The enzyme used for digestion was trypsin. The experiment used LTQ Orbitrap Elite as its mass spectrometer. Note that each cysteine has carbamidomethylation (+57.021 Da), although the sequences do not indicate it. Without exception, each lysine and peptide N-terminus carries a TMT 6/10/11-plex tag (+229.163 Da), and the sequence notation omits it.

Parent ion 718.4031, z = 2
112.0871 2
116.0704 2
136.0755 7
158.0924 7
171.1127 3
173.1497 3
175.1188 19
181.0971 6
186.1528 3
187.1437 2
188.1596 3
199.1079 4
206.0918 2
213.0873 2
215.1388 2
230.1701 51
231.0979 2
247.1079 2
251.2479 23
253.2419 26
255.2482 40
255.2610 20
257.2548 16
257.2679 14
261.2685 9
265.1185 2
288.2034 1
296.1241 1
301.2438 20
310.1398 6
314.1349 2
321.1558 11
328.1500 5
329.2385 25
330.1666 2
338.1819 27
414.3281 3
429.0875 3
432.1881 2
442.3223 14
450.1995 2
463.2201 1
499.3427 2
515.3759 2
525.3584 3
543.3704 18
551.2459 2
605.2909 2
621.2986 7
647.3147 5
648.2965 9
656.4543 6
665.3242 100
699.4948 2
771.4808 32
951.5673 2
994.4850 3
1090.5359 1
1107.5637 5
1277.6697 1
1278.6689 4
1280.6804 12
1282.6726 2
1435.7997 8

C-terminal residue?
Arginine (R).

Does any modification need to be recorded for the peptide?
Nope.

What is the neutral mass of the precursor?
Result 1434.792 Da; calc: (m/z − 1.00728) × 2.

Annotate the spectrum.
112.0871 (R-17 immonium), 136.0755 (Y immonium), 158.0924 (y1-17), 171.1127 (int. PT-28), 175.1188 (y1), 181.0971 (int. PT-18), 187.1437 (int. LT-28), 199.1079 (int. PT), 213.0873 (int. DP), 215.1388 (int. LT), 230.1701 (whole tag), 231.0979 (int. TE), 296.1241 (int. DPT-18), 301.2438 (a1), 310.1398 (int. PTE-18), 314.1349 (int. DPT), 321.1558 (y2-17), 328.1500 (int. PTE), 329.2385 (b1), 330.1666 (int. TID), 338.1819 (y2), 414.3281 (a2), 442.3223 (b2), 450.1995 (y3-17), 515.3759 (a3), 525.3584 (b3-18), 543.3704 (b3), 551.2459 (y4-17), 647.3147 (y5-18), 648.2965 (y5-17), 656.4543 (b4), 665.3242 (y5), 771.4808 (b5), 951.5673 (b7-18), 994.4850 (y8), 1090.5359 (y9-17), 1107.5637 (y9), 1435.7997 (prec)

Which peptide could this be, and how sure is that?
VLTIDPTEYR
Reliability: firm